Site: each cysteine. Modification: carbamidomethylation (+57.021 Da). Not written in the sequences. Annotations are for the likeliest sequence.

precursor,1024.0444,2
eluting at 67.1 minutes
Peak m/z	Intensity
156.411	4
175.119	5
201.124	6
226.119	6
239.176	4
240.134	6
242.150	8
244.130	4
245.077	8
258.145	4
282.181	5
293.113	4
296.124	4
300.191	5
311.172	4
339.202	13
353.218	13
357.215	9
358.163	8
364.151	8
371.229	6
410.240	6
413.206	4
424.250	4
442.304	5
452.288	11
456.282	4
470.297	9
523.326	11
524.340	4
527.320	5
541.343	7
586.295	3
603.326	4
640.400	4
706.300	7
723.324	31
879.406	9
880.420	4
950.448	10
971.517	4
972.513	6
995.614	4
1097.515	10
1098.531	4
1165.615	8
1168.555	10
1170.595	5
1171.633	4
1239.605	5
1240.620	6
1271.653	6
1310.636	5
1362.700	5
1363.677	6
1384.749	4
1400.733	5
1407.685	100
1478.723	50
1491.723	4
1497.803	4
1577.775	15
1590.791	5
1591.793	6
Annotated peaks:
175.119	y1
723.324	y5
879.406	y7
950.448	y8
1097.515	y9
1168.555	y10
1239.605	y11
1310.636	y12
1407.685	y13
1478.723	y14
1577.775	y15
357.215	b4
470.297	b5
640.400	b7
706.300	y5-NH3
339.202	b4-H2O
452.288	b5-H2O
442.304	a5
201.124	internal SL
226.119	internal PQ
240.134	internal APA
244.130	internal GVS
282.181	internal VSL-H2O
300.191	internal VSL
311.172	internal APAA
371.229	internal SLVA
Rank 1: LGVSLVAPAAAFAGVPQYCR
How sure: 0.98
Could also be: none close
Formula: C93H147N25O25S
Matched intensity: 63%
Cleavages seen: 12 of 19
Neutral mass: 2046.074 Da
Residues the ladder does not order: L1-S4, G14-V15, P16-C19

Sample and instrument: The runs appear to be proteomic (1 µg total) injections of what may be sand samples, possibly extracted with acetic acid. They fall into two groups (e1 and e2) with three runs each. Enzymatic digestion was performed using trypsin. Fragmentation mode: HCD.